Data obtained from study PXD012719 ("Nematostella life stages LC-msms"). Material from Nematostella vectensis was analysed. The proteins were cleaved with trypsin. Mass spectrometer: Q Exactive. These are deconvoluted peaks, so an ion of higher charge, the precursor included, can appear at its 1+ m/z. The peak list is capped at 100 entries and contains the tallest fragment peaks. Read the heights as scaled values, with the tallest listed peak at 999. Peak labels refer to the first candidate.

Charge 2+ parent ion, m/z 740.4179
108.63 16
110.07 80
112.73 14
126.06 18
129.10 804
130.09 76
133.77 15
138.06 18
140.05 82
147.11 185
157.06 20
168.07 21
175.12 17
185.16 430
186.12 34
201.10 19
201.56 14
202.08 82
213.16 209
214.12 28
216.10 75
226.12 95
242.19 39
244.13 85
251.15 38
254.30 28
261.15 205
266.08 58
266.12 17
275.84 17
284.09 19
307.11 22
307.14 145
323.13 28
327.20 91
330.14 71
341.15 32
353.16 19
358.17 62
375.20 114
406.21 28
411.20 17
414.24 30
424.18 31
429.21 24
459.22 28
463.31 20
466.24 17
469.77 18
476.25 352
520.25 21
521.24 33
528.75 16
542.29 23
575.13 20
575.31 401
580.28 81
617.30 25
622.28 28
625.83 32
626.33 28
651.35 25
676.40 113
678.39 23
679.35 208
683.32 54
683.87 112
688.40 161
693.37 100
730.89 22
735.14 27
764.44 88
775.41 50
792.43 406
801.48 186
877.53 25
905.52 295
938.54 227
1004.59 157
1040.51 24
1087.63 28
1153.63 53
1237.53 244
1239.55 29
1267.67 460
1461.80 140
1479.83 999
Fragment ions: {"y1 +K": 147.11, "y2 +N": 261.15, "y3 +N": 375.20, "y4 +T": 476.25, "y5 +V": 575.31, "y6 +I": 688.40, "y7 +L": 801.48, "y8 +H": 938.54, "y8^2": 469.77, "y10 +SQ": 1153.63, "y11 +N": 1267.67, "y12^2 +V": 683.87, "b2 +IV": 213.16, "b3 +N": 327.20, "b4 +S": 414.24, "b5 +Q": 542.29, "b6 +H": 679.35, "b7 +L": 792.43, "b8 +I": 905.52, "b9 +V": 1004.59, "y1-H2O": 129.10, "y1-NH3": 130.09, "y2-NH3": 244.13, "y3-NH3": 358.17, "y4-NH3": 459.22, "y11-NH3^2": 625.83, "b7-NH3": 775.41, "b10-H2O": 1087.63, "a2": 185.16, "a6": 651.35, "a7": 764.44, "a8": 877.53, "prec": 1479.83, "internal-VN-CO": 186.12, "internal-NS": 202.08, "internal-VN": 214.12, "internal-SQ": 216.10, "internal-HL": 251.15, "internal-QH": 266.12, "internal-NSQ": 330.14, "internal-SQH": 353.16, "internal-SQHL": 466.24, "H immonium": 110.07}
First choice: IVNSQHLIVTNNK
Match confidence: 99%
Close rivals: none close
PTMs: none; Molecular formula: C64H110N20O20; Calculated monoisotopic mass: 1478.8205 Da; Precursor error: +0.5 ppm; Matched intensity: 79%; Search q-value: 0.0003; Protein: Neuroglian (NEMVEDRAFT_v1g240518, A7RT95); Position in protein: 454-466; Order not fixed by the main ion series: none